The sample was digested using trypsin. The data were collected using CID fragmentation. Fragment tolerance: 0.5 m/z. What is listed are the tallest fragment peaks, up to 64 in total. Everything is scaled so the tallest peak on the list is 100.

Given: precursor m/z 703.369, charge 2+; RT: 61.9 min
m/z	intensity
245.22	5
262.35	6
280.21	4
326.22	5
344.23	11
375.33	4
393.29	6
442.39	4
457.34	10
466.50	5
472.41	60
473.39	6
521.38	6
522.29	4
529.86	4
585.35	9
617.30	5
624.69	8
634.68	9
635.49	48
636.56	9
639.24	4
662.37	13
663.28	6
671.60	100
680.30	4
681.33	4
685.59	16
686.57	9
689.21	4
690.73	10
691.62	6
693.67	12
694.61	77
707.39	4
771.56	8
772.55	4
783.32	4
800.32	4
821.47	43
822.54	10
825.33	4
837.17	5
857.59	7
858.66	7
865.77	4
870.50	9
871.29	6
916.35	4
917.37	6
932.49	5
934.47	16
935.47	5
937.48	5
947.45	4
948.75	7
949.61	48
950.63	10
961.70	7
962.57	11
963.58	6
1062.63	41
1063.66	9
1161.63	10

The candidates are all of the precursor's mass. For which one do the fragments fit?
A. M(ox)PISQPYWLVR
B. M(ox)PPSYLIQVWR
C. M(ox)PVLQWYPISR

C (M(ox)PVLQWYPISR). Ion matches (b and y): 3 for A, 2 for B and 14 for C.

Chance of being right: 99%
Explained peaks: parent-H2O++ = 694.61, y4 = 472.41, y5 = 635.49, y7 = 949.61, y6 = 821.47, y8 = 1062.63, b7 = 934.47, b3 = 344.23, b4 = 457.34, y9 = 1161.63, y7 M+1 = 950.63, y6 M+1 = 822.54, y8 M+1 = 1063.66, y5 M+1 = 636.56, b5 = 585.35, b6 = 771.56, y2 = 262.35, y4 M+1 = 473.39, b7 M+1 = 935.47, b3-H2O = 326.22, y7-NH3 = 932.49, y3 = 375.33, b6 M+1 = 772.55